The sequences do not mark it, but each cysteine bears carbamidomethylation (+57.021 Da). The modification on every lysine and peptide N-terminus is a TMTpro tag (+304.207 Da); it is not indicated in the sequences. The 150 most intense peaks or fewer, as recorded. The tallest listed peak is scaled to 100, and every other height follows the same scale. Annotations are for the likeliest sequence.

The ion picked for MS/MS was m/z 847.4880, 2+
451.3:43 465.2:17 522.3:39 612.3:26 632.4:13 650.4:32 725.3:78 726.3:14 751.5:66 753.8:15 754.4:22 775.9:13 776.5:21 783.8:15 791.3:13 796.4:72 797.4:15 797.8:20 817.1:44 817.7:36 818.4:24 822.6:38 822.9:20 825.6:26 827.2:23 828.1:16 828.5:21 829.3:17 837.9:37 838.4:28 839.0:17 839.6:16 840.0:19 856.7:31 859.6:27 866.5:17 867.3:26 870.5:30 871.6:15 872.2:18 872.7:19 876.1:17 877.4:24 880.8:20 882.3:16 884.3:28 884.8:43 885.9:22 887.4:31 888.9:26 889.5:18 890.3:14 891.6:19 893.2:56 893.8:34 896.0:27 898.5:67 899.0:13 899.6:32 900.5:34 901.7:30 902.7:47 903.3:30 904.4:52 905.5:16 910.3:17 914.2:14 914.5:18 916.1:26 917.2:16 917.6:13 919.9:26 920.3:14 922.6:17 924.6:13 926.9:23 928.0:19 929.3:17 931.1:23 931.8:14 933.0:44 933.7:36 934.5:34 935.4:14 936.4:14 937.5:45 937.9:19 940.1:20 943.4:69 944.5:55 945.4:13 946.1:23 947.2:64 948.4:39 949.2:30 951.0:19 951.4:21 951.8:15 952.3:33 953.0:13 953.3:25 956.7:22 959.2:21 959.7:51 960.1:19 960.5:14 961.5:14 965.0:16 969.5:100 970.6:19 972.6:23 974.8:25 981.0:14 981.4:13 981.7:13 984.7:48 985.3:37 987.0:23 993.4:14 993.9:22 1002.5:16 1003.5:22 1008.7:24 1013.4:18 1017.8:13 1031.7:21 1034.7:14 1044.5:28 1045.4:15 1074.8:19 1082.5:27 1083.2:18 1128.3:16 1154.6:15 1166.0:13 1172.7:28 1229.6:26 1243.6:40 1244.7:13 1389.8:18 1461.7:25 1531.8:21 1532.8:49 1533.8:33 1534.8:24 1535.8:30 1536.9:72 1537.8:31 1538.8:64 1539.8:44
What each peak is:
| m/z | ion |
|---|---|
| 451.3 | y1 |
| 465.2 | b1 |
| 522.3 | y2 |
| 612.3 | b2 |
| 632.4 | y3-H2O |
| 650.4 | y3 |
| 725.3 | b3 |
| 726.3 | b3+i |
| 751.5 | y4 |
| 796.4 | b4 |
| 797.4 | b4+i |
| 838.4 | prec-H2O^2 |
| 898.5 | y5 |
| 943.4 | b5 |
| 969.5 | y6 |
| 970.6 | y6+i |
| 1044.5 | b6 |
| 1045.4 | b6+i |
| 1082.5 | y7 |
| 1154.6 | b7-H2O |
| 1229.6 | y8 |
| 1243.6 | b8 |
| 1244.7 | b8+i |
Top candidate: CFLAFTQAK (confidence 0.99)
Formula: C66[13C]14H126N14[15N]4O19S
Calculated mass: 1692.9518 Da
Intensity explained: 21%
Precursor neutral mass: 1692.961 Da
Residues the ladder does not order: none

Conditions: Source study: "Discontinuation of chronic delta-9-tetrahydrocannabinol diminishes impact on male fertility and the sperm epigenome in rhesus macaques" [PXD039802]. The sample derives from Macaca mulatta. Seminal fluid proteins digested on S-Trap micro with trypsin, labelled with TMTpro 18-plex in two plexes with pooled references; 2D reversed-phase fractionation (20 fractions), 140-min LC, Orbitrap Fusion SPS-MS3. Recorded for this sample: run type: fraction series; material: seminal fluid; mixed conditions: pre-THC, moderate THC, heavy THC and post-discontinuation samples plus pooled reference. The protease here was trypsin. Measured on Orbitrap Fusion. Expect fragment mass errors of up to 0.5 m/z.